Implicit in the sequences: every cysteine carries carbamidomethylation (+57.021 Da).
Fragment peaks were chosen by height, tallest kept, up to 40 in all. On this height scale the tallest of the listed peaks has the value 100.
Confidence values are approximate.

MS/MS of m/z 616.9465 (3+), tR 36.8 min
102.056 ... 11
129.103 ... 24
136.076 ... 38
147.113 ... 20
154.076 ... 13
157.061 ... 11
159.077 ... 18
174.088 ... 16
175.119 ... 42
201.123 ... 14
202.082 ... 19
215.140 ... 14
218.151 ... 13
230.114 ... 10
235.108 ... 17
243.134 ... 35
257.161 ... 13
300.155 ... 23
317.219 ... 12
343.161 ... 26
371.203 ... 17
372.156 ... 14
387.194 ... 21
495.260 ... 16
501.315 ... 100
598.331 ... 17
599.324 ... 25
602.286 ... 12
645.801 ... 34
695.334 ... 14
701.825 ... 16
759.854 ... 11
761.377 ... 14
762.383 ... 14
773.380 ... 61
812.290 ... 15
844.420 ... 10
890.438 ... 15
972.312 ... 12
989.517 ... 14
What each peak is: {"y(1) +K": 147.11, "y(2) +A": 218.15, "y(8)": 844.42, "y(12)++": 602.29, "y(13)++ +S": 645.80, "y(14)++ +V": 695.33, "y(15)++ +E": 759.85, "b(2) +NS": 202.08, "y(1)-H2O": 129.10, "y(2)-NH3": 201.12, "a(2)": 174.09, "imm E": 102.06}
What it could be:
- NSEEVSANSSHN(+0.98)SSLSAK, probability 75%
Precursor neutral mass: 1847.818 Da

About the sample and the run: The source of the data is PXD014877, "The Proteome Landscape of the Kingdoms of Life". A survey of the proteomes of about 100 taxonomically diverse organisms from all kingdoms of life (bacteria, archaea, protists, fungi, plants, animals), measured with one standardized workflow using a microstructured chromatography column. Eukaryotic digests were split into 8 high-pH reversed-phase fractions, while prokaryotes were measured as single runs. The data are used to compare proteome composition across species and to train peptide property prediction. Sample details: organism: Gallus gallus; fraction: high-pH fraction 7. Proteins were digested with trypsin. MS instrument: Q Exactive | fragmentation: HCD.